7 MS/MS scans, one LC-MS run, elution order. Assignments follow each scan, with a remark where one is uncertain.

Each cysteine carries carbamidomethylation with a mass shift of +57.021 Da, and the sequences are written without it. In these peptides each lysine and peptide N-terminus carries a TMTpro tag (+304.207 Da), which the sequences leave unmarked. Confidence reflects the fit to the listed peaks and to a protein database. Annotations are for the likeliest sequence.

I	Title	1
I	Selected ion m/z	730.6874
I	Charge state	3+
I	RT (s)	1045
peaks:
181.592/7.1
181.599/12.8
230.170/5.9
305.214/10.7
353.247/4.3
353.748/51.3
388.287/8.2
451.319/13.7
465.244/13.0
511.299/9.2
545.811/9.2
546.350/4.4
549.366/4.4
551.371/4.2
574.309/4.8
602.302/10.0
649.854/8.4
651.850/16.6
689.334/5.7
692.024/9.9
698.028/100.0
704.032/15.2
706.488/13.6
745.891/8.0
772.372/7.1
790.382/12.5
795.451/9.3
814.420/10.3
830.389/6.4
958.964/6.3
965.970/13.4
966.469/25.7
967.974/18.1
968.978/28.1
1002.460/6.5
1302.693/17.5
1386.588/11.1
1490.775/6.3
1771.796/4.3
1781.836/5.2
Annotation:
451.319  y1 +K
706.488  y3 +VR
353.748  y3^2
511.299  y6^2 +AED
465.244  b1 +C
602.302  b2 +H
689.334  b3 +S
790.382  b4 +T
1002.460  b6 +PD
545.811  y7-H3PO4^2
1302.693  y9-H3PO4
651.850  y9-H3PO4^2
1490.775  y11-H3PO4
745.891  y11-H3PO4^2
814.420  y12-H3PO4^2
772.372  b4-H2O
1386.588  b10-H3PO4
574.309  a2
698.028  precursor-H3PO4^3
305.214  intact tag
Matches: {"CHSTPDS[+79.9663]AEDVRK": 0.99}
PTMs: phosphorylation on S7
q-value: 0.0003
Protein match: Alpha-2-HS-glycoprotein (Ahsg, P29699)
Location: 132-144
Species: Mus musculus
Stretches of unproven order: P5-D6, A8-D10, V11-R12

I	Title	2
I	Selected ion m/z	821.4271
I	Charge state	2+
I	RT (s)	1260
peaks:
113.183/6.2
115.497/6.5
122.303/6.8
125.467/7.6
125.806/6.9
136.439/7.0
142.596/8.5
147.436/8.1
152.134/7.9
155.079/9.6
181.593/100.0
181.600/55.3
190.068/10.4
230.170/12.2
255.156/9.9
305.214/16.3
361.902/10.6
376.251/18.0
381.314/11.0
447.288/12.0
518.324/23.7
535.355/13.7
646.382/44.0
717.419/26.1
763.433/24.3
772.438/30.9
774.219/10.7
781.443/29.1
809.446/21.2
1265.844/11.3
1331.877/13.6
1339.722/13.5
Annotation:
376.251  b1 +A
447.288  b2 +A
518.324  b3 +A
646.382  b4 +Q
809.446  b5 +Y
772.438  precursor-H3PO4^2
305.214  intact tag
Matches: {"AAAQYSS[+79.9663]QK": 0.55, "AAAQYS[+79.9663]SQK": 0.40}
Protein match: Plakophilin-2 (Pkp2, Q9CQ73)
Location: 126-134
Species: Mus musculus

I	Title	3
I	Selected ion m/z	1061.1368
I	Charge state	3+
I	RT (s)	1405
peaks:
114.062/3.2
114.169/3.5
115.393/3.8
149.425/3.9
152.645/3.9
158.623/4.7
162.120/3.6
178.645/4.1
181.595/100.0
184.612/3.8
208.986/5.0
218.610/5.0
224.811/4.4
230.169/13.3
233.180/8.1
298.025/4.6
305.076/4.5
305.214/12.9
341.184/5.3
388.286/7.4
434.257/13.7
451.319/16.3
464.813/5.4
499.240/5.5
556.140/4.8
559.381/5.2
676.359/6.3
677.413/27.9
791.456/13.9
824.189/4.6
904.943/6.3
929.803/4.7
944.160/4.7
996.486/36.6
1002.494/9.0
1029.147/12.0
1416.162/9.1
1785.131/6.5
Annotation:
451.319  y1 +K
677.413  y3 +PE
791.456  y4 +N
434.257  b1 +E
676.359  b3 +NQ
305.214  intact tag
Matches: {"ENQSEGKGSDS[+79.9663]DS[+79.9663]EGDNPEK": 0.15, "ENQSEGKGS[+79.9663]DSDS[+79.9663]EGDNPEK": 0.15, "ENQSEGKGS[+79.9663]DS[+79.9663]DSEGDNPEK": 0.15, "ENQS[+79.9663]EGKGSDSDS[+79.9663]EGDNPEK": 0.15}

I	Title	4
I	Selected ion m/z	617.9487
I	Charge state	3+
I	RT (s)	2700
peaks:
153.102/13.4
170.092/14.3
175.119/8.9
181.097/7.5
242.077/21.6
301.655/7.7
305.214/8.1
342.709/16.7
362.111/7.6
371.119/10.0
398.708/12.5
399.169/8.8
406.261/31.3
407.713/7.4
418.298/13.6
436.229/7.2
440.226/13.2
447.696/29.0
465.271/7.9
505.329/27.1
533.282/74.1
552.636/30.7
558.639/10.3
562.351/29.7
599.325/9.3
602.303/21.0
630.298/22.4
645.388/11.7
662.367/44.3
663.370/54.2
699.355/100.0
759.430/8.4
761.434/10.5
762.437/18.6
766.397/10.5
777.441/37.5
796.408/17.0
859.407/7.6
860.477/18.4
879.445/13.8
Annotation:
175.119  y1 +R
436.229  y4 +GFG
533.282  y5 +P
399.169  y7^2 +PS[+79.9663]
447.696  y8^2 +P
406.261  b1 +T
505.329  b2 +V
562.351  b3 +G
777.441  b5 +TN
602.303  y6-H3PO4
301.655  y6-H3PO4^2
699.355  y7-H3PO4
796.408  y8-H3PO4
398.708  y8-H3PO4^2
645.388  b4-H2O
759.430  b5-H2O
860.477  b6-H3PO4
362.111  internal-PPS[+79.9663]
305.214  intact tag
Matches: {"TVGTNT[+79.9663]PPS[+79.9663]PGFGR": 0.95, "TVGT[+79.9663]NTPPS[+79.9663]PGFGR": 0.05}
PTMs: phosphorylation on T6 and phosphorylation on S9
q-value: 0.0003
Protein match: Tensin-1 (Tns1, E9Q0S6)
Location: 1338-1351
Species: Mus musculus
Stretches of unproven order: T4-N5, P8-S9, G11-G13

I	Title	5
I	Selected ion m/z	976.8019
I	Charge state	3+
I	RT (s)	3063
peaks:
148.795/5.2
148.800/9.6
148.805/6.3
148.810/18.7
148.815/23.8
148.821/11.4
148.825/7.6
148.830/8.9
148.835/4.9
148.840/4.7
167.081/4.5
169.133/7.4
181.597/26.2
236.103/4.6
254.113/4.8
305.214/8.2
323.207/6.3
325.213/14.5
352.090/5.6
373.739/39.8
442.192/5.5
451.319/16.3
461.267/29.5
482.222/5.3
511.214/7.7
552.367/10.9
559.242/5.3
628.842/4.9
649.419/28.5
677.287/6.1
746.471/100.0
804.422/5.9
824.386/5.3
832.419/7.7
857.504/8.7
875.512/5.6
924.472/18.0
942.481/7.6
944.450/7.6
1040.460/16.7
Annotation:
451.319  y1 +K
552.367  y2 +T
649.419  y3 +P
325.213  y3^2
746.471  y4 +P
373.739  y4^2
875.512  y5 +E
559.242  b2 +SS[+79.9663]
824.386  b5 +PPA
1040.460  b7 +TD
857.504  y5-H2O
628.842  y9-H3PO4^2
461.267  b2-H3PO4
942.481  b7-H3PO4
352.090  internal-PSS[+79.9663]
442.192  internal-PSQE
482.222  internal-PPATD
305.214  intact tag
Matches: {"SS[+79.9663]PPATDPGPVPSS[+79.9663]PSQEPPTK": 0.60, "SS[+79.9663]PPATDPGPVPSSPS[+79.9663]QEPPTK": 0.15, "SS[+79.9663]PPATDPGPVPS[+79.9663]SPSQEPPTK": 0.05, "S[+79.9663]SPPATDPGPVPSS[+79.9663]PSQEPPTK": 0.05}
Protein match: UBX domain-containing protein 1 (Ubxn1, Q922Y1)
Location: 187-208
Species: Mus musculus

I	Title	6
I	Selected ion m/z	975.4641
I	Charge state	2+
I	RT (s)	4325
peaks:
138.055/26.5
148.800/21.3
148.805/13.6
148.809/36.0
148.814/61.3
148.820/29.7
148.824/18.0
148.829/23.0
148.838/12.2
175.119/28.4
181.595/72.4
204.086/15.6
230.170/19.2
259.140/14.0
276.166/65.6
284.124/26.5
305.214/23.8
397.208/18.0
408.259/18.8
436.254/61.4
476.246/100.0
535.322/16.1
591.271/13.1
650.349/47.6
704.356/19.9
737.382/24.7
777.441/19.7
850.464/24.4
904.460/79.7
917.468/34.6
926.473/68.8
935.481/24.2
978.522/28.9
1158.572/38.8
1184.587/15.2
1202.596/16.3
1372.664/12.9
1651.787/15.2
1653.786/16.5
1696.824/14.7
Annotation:
175.119  y1 +R
276.166  y2 +T
476.246  y4 +AE
591.271  y5 +D
704.356  y6 +L
436.254  b1 +M
535.322  b2 +V
650.349  b3 +D
737.382  b4 +S
850.464  b5 +L
978.522  b6 +Q
259.140  y2-NH3
1202.596  y11-H3PO4
408.259  a1
926.473  precursor-H3PO4^2
305.214  intact tag
Matches: {"MVDSLQTS[+79.9663]LDAETR": 0.85, "MVDSLQT[+79.9663]SLDAETR": 0.15}
PTMs: phosphorylation on S8
Stretches of unproven order: T7-S8, A11-E12

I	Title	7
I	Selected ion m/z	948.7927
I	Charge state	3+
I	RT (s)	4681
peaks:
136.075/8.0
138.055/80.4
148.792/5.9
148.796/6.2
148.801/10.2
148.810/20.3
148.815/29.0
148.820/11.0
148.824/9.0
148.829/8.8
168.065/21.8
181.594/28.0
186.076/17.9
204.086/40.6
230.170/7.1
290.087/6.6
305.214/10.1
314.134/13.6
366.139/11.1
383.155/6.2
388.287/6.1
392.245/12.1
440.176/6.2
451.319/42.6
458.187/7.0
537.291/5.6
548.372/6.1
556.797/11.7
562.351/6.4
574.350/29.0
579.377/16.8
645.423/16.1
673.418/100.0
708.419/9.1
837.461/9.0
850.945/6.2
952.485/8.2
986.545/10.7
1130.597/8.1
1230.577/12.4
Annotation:
451.319  y1 +K
579.377  y2 +Q
708.419  y3 +E
837.461  y4 +E
952.485  y5 +D
1230.577  y7 +DY
392.245  b1 +S
562.351  y2-NH3
574.350  b3-H3PO4
673.418  b4-H3PO4
986.545  b7-H3PO4
1130.597  b9-H3PO4
314.134  internal-PTD
458.187  internal-PTDSG
136.075  immonium Y
305.214  intact tag
Matches: {"SLS[+79.9663]VPTDSGVTSVDYDEEQK": 0.95}
PTMs: phosphorylation on S3
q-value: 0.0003
Protein match: NHS-like protein 2 (Nhsl2, B1AXH1)
Location: 497-516
Species: Mus musculus
Stretches of unproven order: L2-V13, D14-Y15

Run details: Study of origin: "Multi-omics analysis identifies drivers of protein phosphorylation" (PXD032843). The analysed material came from Mus musculus. The enzyme used for digestion was trypsin. Peptide fragmentation: HCD.